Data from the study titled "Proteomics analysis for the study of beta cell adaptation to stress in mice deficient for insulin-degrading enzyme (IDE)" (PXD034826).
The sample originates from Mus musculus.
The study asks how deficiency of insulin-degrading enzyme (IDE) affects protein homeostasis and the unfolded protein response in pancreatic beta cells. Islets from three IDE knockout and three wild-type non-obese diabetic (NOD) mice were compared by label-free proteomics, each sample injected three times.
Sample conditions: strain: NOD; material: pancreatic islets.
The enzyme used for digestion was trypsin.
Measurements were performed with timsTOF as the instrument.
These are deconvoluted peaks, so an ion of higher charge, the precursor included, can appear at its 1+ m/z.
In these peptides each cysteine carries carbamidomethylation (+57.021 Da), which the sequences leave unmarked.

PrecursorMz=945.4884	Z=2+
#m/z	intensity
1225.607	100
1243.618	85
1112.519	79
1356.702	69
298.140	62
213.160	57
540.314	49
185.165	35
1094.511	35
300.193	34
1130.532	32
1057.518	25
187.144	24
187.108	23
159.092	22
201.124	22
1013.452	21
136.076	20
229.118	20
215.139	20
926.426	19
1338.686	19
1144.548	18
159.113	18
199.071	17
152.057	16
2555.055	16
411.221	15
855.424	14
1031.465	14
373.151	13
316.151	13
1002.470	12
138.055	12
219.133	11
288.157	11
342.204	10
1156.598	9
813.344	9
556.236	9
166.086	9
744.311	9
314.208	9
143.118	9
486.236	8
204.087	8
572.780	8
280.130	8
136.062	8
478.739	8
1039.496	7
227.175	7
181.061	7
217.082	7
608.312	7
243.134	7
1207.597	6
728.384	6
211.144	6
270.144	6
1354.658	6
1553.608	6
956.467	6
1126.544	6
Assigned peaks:
* 1225.61 = b13-H2O
* 1243.62 = b13
* 1112.52 = b12-H2O
* 1356.70 = b14
* 298.14 = internal-VES-H2O
* 213.16 = b2
* 185.17 = a2
* 300.19 = b3
* 1130.53 = b12
* 187.11 = internal-VS
* 201.12 = y2-H2O
* 229.12 = internal-VE
* 1338.69 = b14-H2O
* 159.11 = internal-VS-CO
* 199.07 = internal-ES-H2O
* 855.42 = b9
* 316.15 = internal-VES
* 219.13 = y2
* 288.16 = y3-H2O
* 342.20 = internal-LVE
* 556.24 = internal-PGSANE
* 314.21 = internal-SIL
* 227.18 = internal-IL
* 217.08 = internal-ES
* 956.47 = b10
Best candidate: LVSPGSANETSSILVESVT
Certainty: fairly confident, 90%
Mods: none
Calculated monoisotopic mass: 1888.9630 Da
Precursor error: -0.4 ppm
Backbone bonds with an ion: 8 of 18